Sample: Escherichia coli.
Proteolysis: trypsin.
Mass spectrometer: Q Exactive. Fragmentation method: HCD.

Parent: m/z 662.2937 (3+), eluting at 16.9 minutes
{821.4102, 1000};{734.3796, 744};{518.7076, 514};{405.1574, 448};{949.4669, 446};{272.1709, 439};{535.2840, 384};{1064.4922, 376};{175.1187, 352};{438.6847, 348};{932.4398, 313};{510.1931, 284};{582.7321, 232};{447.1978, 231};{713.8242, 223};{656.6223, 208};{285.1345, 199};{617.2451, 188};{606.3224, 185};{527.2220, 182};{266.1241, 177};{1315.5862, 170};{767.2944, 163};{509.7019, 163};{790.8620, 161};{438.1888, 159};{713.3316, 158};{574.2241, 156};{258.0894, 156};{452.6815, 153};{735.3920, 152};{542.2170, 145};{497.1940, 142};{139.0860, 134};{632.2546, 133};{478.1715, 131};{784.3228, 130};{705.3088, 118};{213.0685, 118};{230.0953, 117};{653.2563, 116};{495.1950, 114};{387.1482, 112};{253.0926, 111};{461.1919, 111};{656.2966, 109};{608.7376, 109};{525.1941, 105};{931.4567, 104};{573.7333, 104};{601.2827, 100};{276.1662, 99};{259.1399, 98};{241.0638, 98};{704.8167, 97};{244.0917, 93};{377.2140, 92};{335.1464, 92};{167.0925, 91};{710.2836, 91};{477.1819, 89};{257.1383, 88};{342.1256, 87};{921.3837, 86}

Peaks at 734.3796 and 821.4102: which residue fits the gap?
Measured gap 87.0306 versus residue mass 87.0320: a match to serine (S).

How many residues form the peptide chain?
It contains 19 residues.

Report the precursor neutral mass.
Evaluating 3 × (m/z − 1.00728) gives 1983.859 Da.

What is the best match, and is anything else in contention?
C[Carbamidomethyl]PFHQGGHDQSAGAGTTTR
Posterior probability: 99%

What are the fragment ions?
- y9+, 821.4102
- y8+, 734.3796
- b9++, 518.7076
- b3+, 405.1574
- y10+, 949.4669
- y5+, 535.2840
- y11+, 1064.4922
- y1+, 175.1187
- y10-NH3+, 932.4398
- b9-NH3++, 510.1931
- b10++, 582.7321
- y15-NH3++, 713.8242
- precursor-NH3+++, 656.6223
- internal FH, 285.1345
- b11-H2O++, 617.2451
- y6+, 606.3224
- internal HQ, 266.1241
- y14+, 1315.5862
- b7-NH3+, 767.2944
- b9-H2O++, 509.7019
- y16++, 790.8620
- y15-H2O++, 713.3316
- b10-NH3++, 574.2241
- b2+, 258.0894
- b8-NH3++, 452.6815
- b4+, 542.2170
- b7+, 784.3228
- a2+, 230.0953
- b5-NH3+, 653.2563
- b3-H2O+, 387.1482
- internal HD, 253.0926
- b8++, 461.1919
- precursor-H2O+++, 656.2966
- y10-H2O+, 931.4567
- b10-H2O++, 573.7333
- y12++, 601.2827
- y2+, 276.1662
- y2-NH3+, 259.1399
- internal DQ, 244.0917
- y3+, 377.2140
- internal FH-CO, 257.1383
- b8+, 921.3837

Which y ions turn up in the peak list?
y1, y2, y3, y5, y6, y8, y9, y10, y11, y12, y14 and y16.

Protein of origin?
Catalase-peroxidase 1 (katG1, Q7A978), residues 16 to 34.